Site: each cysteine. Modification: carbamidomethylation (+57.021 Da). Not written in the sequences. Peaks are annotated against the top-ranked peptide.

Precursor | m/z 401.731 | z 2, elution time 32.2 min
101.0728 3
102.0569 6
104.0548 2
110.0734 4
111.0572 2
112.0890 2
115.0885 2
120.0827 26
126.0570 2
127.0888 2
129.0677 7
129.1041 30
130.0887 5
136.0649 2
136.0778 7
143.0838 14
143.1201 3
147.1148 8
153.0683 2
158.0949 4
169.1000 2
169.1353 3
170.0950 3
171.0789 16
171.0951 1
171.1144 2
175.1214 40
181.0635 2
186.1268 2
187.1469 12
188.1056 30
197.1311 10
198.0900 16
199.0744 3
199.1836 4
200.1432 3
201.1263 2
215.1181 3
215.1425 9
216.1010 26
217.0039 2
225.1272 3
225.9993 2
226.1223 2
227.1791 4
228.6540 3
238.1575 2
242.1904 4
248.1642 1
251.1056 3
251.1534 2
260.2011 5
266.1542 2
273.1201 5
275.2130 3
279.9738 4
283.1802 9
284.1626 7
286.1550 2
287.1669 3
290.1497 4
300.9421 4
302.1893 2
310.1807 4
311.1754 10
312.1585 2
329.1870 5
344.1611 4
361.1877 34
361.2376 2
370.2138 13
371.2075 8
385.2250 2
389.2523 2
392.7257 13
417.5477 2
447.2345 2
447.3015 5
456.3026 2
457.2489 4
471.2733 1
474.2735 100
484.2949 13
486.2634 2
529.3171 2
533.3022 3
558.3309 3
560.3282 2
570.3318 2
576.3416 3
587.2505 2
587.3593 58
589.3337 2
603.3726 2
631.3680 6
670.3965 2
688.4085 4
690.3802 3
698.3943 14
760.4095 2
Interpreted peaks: y4 = 474.2735 | y5 = 587.3593 | y1 = 175.1214 | y3 = 361.1877 | a2 = 188.1056 | b2 = 216.1010 | b2-H2O = 198.0900 | precursor-H2O²⁺ = 392.7257 | TI-CO internal = 187.1469 | TI-H2O internal = 197.1311 | b3-H2O = 311.1754 | TI internal = 215.1425 | y2-NH3 = 273.1201 | b3 = 329.1870 | y2 = 290.1497 | y6 = 688.4085 | y3-NH3 = 344.1611 | IL internal = 227.1791 | IL-CO internal = 199.1836 | y4-NH3 = 457.2489 | y1-NH3 = 158.0949 | b2-NH3 = 199.0744 | b3-NH3 = 312.1585 | imm R-NH3 = 112.0890 | y5-NH3 = 570.3318 | y6-H2O = 670.3965
ID: NTILADR
Certainty: 0.99
Theoretical neutral mass: 801.4345 Da; Intensity explained: 55%; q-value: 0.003

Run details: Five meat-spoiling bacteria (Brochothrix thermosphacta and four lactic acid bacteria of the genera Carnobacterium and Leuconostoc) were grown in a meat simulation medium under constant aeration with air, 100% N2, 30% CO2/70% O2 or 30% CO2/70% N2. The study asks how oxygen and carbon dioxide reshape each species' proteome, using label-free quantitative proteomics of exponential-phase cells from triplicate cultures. Experimental condition: material: bacterial cells; medium: meat simulation medium; time: exponential growth phase. Proteins were subjected to digestion with trypsin. Instrument and fragmentation method: Q Exactive HF-X, HCD.